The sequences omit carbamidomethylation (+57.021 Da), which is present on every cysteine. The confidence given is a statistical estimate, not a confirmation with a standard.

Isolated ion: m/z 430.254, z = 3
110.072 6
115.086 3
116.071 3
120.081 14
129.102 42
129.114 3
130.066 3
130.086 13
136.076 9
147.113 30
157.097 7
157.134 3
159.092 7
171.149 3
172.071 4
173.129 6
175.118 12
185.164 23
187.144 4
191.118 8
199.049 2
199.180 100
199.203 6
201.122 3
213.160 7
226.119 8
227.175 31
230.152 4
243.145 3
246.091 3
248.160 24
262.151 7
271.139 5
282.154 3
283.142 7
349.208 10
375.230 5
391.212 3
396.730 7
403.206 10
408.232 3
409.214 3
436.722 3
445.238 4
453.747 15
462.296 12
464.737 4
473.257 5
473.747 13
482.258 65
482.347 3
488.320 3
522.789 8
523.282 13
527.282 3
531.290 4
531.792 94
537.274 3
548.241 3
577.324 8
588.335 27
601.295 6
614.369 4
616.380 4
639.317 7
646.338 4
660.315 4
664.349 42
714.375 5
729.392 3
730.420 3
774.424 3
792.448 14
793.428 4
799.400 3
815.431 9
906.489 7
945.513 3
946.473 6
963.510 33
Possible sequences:
1) LLVGNKSDLTTK | firm, 99%
PTMs: none
Matched intensity: 75%
Backbone bonds with an ion: 11 of 11
Stretches of unproven order: none
Marked peaks:
199.180  a_2
531.792  y_10^2+
482.258  y_9^2+
129.102  y_1-18
664.349  y_6
963.510  y_9
227.175  b_2
147.113  y_1
588.335  y_11^2+
248.160  y_2
185.164  int(LV-28)
453.747  y_8^2+
792.448  y_7
523.282  y_10-17^2+
130.086  y_1-17
473.747  y_9-17^2+
462.296  y_4
349.208  y_3
577.324  y_5
522.789  y_10-18^2+
396.730  y_7^2+
157.097  int(VG)
213.160  int(LV)
906.489  y_8
271.139  int(VGN)
473.257  y_9-18^2+
445.238  y_8-17^2+
230.152  y_2-18
172.071  int(GN)
646.338  y_6-18
243.145  int(NK)
116.071  y_2-17^2+

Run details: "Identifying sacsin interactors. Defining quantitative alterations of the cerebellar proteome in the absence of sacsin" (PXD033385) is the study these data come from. Species listed for the study: Homo sapiens and Mus musculus. The sample: strain: C57BL/6; material: cerebellum; genotype: wild type; extract: whole tissue lysate (8 M urea); method: Orbitrap Exploris 480. The digest was prepared with trypsin. Ion dissociation was performed by HCD.